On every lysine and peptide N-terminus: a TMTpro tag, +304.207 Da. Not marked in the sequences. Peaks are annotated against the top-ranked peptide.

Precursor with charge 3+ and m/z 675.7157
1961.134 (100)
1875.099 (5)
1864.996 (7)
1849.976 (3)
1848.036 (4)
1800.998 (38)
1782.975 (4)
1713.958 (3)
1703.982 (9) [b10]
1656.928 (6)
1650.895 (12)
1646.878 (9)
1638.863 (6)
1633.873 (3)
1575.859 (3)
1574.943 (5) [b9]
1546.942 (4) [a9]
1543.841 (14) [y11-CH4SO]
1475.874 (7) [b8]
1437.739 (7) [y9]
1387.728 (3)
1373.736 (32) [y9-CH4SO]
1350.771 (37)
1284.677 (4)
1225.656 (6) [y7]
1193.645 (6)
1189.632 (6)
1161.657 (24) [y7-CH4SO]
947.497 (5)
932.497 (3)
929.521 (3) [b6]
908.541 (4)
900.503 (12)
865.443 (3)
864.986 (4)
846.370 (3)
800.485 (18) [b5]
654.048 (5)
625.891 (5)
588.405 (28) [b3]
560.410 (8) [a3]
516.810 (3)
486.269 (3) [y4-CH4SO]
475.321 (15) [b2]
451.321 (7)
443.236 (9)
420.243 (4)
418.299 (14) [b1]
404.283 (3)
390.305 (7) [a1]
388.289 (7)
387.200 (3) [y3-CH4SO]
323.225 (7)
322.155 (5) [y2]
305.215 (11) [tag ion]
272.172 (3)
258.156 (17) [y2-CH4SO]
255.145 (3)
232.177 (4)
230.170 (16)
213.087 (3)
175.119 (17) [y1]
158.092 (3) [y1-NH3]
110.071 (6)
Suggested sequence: LGLPDENKVEM[+15.9949]R
Est. probability: 99%
Calculated mass: 2024.1222 Da | Explained intensity: 41% | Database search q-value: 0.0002 | Protein: Chloride channel CLIC-like protein 1 (Clcc1, Q99LI2) | Position in protein: 111-122 | Protein's organism: Mus musculus | Order taken from the database: P4-D5, N7-K8

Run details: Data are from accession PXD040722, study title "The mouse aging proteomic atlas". The sample derives from Mus musculus. Sample conditions: strain: C57BL/6J; genotype: wild type; mixed in run: ages 6, 15, 24 and 30 months. Digest: trypsin. MS/MS acquired on Orbitrap Fusion Lumos.